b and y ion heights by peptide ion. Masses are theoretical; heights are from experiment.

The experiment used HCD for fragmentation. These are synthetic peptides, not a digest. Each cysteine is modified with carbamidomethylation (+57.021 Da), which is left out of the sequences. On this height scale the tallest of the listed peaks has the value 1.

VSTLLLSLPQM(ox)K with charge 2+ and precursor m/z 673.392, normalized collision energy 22
- (519.260,1.00) y4
- (719.376,0.68) y6
- (832.460,0.55) y7
- (514.324,0.26) b5
- (632.344,0.26) y5
- (945.544,0.26) y8
- (627.408,0.21) b6
- (401.239,0.12) b4
- (827.524,0.12) b8
- (714.440,0.08) b7
- (147.113,0.06) y1
- (1058.628,0.06) y9
- (288.155,0.04) b3
- (294.148,0.04) y2
- (580.341,0.04) y10(2+)
- (187.108,0.03) b2
- (623.857,0.03) y11(2+)
- (1159.676,0.03) y10
- (1199.670,0.03) b11
- (422.207,0.02) y3
- (529.818,0.01) y9(2+)

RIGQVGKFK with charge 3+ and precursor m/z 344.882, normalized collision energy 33
- (327.214,1.00) b3
- (455.272,0.95) b4
- (294.181,0.71) y2
- (479.298,0.63) y4
- (270.192,0.39) b2
- (147.113,0.36) y1
- (578.366,0.12) y5
- (611.362,0.08) b6
- (422.276,0.05) y3
- (289.687,0.04) y5(2+)
- (240.152,0.03) y4(2+)

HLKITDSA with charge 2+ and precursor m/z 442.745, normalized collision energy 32
- (251.150,1.00) b2
- (177.087,0.87) y2
- (354.706,0.44) b6(2+)
- (398.222,0.43) b7(2+)
- (634.341,0.31) y6
- (593.377,0.29) b5
- (747.425,0.26) y7
- (708.404,0.24) b6
- (492.329,0.19) b4
- (379.245,0.18) b3
- (297.192,0.11) b5(2+)
- (292.114,0.06) y3
- (393.162,0.06) y4
- (795.436,0.05) b7
- (506.246,0.03) y5
- (246.668,0.02) b4(2+)

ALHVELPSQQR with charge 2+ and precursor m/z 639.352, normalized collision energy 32
- (857.448,1.00) y7
- (956.516,0.76) y8
- (322.187,0.75) b3
- (615.321,0.65) y5
- (547.291,0.60) y9(2+)
- (728.405,0.35) y6
- (550.298,0.21) b5
- (421.256,0.18) b4
- (663.382,0.10) b6
- (175.119,0.09) y1
- (1093.575,0.07) y9
- (603.833,0.04) y10(2+)
- (518.268,0.03) y4
- (185.128,0.01) b2
- (303.178,0.01) y2

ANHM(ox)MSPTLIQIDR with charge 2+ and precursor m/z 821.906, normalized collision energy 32
- (186.087,1.00) b2
- (955.557,0.97) y8
- (323.146,0.86) b3
- (1042.589,0.78) y9
- (729.366,0.55) y12(2+)
- (175.119,0.47) y1
- (1320.665,0.28) y11
- (601.222,0.18) b5
- (688.254,0.16) b6
- (1173.630,0.16) y10
- (531.289,0.15) y4
- (403.230,0.13) y3
- (644.373,0.11) y5
- (757.457,0.08) y6
- (1112.523,0.07) b10